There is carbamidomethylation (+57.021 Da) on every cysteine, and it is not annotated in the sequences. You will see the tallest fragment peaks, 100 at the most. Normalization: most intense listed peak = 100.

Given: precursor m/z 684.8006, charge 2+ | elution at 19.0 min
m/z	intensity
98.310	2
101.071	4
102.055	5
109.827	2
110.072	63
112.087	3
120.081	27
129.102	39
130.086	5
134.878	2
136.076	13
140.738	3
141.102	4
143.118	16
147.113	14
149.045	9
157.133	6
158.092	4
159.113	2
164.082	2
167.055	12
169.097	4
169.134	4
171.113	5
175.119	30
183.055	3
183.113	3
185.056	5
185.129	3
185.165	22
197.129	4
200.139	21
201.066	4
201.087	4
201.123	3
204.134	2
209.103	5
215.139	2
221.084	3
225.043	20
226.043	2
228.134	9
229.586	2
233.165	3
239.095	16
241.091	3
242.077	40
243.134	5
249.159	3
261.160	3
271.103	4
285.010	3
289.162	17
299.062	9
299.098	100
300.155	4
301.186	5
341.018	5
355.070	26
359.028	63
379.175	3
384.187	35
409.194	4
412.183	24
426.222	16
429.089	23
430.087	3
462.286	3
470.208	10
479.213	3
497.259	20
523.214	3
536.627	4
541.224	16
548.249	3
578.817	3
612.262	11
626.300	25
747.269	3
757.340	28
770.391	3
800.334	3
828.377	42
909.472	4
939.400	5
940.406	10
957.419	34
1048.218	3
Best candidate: SN[Ammonia-loss]GGIEAMEAHNR
Certainty: 0.70
Next best: other, probability 0.30
Ions assigned: 102.055 (imm. E), 110.072 (imm. H), 112.087 (imm. R-NH3), 143.118 (int GI-CO), 158.092 (y1-NH3), 171.113 (int GI), 175.119 (y1), 185.056 (b2), 201.087 (int EA), 209.103 (int AH), 215.139 (int IE-CO), 228.134 (int GGI), 242.077 (b3), 243.134 (int IE), 271.103 (a4), 289.162 (y2), 299.098 (b4), 300.155 (int GIE), 379.175 (y6²⁺), 384.187 (a5), 409.194 (y3-NH3), 412.183 (b5), 426.222 (y3), 470.208 (y8-H2O²⁺), 479.213 (y8²⁺), 497.259 (y4), 523.214 (b6-H2O), 541.224 (b6), 612.262 (b7), 626.300 (y5), 757.340 (y6), 828.377 (y7), 957.419 (y8)

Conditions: Taxon: Aliivibrio salmonicida LFI1238. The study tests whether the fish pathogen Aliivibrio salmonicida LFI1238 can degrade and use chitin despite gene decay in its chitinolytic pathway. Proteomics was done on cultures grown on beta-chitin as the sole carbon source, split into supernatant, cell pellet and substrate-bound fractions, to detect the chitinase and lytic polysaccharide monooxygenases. Conditions of this sample: strain: LFI1238; medium: minimal medium with 1% beta-chitin as sole carbon source; time: mid-exponential phase. Proteins were digested with trypsin. Precursors were fragmented using HCD; instrument: Q Exactive.